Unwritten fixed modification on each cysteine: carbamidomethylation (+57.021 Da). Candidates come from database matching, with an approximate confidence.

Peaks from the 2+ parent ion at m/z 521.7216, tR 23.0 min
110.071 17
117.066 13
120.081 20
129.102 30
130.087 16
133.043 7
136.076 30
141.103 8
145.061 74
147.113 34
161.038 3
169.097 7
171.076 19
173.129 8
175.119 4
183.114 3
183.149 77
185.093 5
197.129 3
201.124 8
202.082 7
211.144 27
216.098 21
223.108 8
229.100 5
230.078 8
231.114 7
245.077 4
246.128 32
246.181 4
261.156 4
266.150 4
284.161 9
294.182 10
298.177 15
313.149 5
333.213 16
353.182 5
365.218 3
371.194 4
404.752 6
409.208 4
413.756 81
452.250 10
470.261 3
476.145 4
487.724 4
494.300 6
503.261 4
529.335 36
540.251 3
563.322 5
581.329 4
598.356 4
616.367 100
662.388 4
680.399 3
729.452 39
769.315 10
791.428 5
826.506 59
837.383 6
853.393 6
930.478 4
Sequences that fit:
* CINDMDFK, 0.90
Elemental formula: C43H67N11O15S2
Theoretical neutral mass: 1041.4260 Da
Explained intensity: 17%
Neutral mass: 1041.429 Da
Order not fixed by the main ion series: C1-I2, N3-D4
Explained peaks: y1 = 147.113, y2 = 294.182, y3 = 409.208, y4 = 540.251, y6 = 769.315, y1-H2O = 129.102, y1-NH3 = 130.087, a1 = 133.043, a2 = 246.128, imm F = 120.081
Probable second peptide in the scan: SGAPISPVSVK, 2+, precursor 521.30. Ions: b2 = 145.061, b3 = 216.098, y2 = 246.181, b4 = 313.149, y3 = 333.213, y5 = 529.335, y6 = 616.367, y7 = 729.452, y8 = 826.506

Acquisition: Conditions of this sample: organism: Plasmodium falciparum; strain: NF54; extract: streptavidin pull-down of biotinylated proteins; method: nanoLC-MS/MS Orbitrap Exploris 480 DDA positive mode. The digest was prepared with trypsin. Fragmentation was done with HCD.